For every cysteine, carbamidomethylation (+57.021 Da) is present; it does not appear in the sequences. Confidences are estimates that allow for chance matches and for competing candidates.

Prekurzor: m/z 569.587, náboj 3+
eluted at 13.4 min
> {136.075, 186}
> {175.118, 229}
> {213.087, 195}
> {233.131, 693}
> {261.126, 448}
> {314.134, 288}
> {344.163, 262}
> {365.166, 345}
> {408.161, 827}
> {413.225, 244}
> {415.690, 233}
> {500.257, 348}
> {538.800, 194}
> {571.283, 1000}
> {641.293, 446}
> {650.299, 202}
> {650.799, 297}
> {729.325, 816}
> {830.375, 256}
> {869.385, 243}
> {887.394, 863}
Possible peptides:
1. M(ox)LM(ox)PDTVGTGGDSHTR: very high
Modifications: oxidation on M1 and oxidation on M3 | Elemental formula: C67H111N21O27S2 | Monoisotopic mass: 1705.7400 Da | Share of listed intensity explained: 84% | Cleavages seen: 8 of 15 | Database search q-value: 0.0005 | Residues the ladder does not order: M1-L2, P4-V7, G10-D12, H14-T15
Assignments:
> {136.075, 186} "unknown"
> {175.118, 229} "y_1"
> {213.087, 195} "internal PD"
> {233.131, 693} "a_2"
> {261.126, 448} "b_2"
> {314.134, 288} "internal PDT"
> {344.163, 262} "b_3-CH4SO"
> {365.166, 345} "y_7^2"
> {408.161, 827} "b_3"
> {413.225, 244} "y_3"
> {415.690, 233} "y_8^2"
> {500.257, 348} "y_4"
> {538.800, 194} "unknown"
> {571.283, 1000} "unknown"
> {641.293, 446} "y_13-H2O^2"
> {650.299, 202} "y_13^2"
> {650.799, 297} "y_13^2 13C"
> {729.325, 816} "y_7"
> {830.375, 256} "y_8"
> {869.385, 243} "y_9-H2O"
> {887.394, 863} "y_9"

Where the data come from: The sample: material: biological traces on historical clothing; extract: SDS-PAGE single band, trypsin digest. Protein cleavage by trypsin. Acquisition was done on Orbitrap Astral.